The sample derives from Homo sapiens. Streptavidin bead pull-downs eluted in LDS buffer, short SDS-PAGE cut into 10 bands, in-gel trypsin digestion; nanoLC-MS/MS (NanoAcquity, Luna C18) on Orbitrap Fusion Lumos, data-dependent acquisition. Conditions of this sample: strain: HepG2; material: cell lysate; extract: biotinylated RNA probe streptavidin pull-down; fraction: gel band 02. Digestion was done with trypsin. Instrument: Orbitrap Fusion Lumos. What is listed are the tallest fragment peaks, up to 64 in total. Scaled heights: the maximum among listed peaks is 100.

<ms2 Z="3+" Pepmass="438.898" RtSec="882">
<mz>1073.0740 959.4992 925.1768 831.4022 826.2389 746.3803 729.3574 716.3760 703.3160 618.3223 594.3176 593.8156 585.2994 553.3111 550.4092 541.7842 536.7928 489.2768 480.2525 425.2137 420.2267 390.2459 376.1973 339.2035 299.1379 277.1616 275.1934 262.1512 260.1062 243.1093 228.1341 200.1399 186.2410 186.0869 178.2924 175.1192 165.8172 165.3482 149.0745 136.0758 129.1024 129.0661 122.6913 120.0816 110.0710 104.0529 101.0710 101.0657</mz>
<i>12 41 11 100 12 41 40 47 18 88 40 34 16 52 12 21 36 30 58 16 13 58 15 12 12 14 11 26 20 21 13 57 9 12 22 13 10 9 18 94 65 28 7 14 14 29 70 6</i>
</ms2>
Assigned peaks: 390.2459: y3 +SRK; 553.3111: y4 +Y; 277.1616: y4(2+); 716.3760: y5 +Y; 831.4022: y6 +D; 959.4992: y7 +K; 480.2525: y7(2+); 536.7928: y8(2+) +L; 593.8156: y9(2+) +N; 129.0661: b2 +GA; 243.1093: b3 +N; 129.1024: y1-18; 585.2994: y9-17(2+); 101.0710: a2; 186.0869: int. AN; 200.1399: int. NL-28; 228.1341: int. NL; 136.0758: imm Y; 594.3176: y9(2+) 13C
Proposed sequence: GANLKDYYSRK
Confidence in the match: firm, 99%
Could also be: none in contention
Calculated monoisotopic mass: 1313.6728 Da; Backbone bonds with an ion: 7 of 10; Protein: ATP-dependent RNA helicase A (DHX9, Q08211); Protein's organism: Homo sapiens; Neutral mass: 1313.672 Da